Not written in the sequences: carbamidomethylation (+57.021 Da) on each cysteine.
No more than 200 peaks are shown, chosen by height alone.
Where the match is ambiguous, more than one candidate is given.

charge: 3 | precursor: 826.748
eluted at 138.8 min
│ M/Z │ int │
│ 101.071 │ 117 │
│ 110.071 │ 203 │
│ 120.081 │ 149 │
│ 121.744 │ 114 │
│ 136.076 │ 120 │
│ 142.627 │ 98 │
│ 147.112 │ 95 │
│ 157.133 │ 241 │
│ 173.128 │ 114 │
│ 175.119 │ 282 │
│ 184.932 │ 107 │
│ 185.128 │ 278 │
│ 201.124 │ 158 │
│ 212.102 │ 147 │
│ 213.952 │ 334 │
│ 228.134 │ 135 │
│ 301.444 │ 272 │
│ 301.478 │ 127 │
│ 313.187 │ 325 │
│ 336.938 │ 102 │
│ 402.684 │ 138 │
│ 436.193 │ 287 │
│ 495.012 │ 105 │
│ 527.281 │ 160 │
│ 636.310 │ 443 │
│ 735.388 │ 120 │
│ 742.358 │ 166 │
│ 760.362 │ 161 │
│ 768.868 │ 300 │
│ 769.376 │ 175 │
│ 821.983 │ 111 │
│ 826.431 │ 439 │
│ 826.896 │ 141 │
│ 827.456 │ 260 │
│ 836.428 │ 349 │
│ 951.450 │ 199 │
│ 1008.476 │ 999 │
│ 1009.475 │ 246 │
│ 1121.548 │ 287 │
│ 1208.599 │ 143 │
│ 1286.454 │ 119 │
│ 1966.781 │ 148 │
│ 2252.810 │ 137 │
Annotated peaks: 101.071: Q immonium, 157.133: a2, 173.128: int(SL-CO), 175.119: y1, 185.128: b2, 201.124: int(SL), 313.187: b3, 436.193: y3, 636.310: y5, 735.388: y6, 742.358: b7-H2O, 760.362: b7, 836.428: y7, 951.450: y8, 1008.476: y9, 1009.475: y9 M+1, 1121.548: y10, 1208.599: y11
Assignment: AIQMTQSPASLAASLGDTVSITCR
Match probability: 0.99
Monoisotopic mass: 2477.2254 Da
Share of listed intensity explained: 54%
Measured neutral mass: 2477.222 Da
Order not shown by the fragments: A1-I2, M4-S7, P8-A13, S20-I21, T22-C23

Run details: Sample organism: Sus scrofa domesticus. Proteins were subjected to digestion with trypsin. For these measurements the instrument was Q Exactive HF and fragmentation was done by HCD.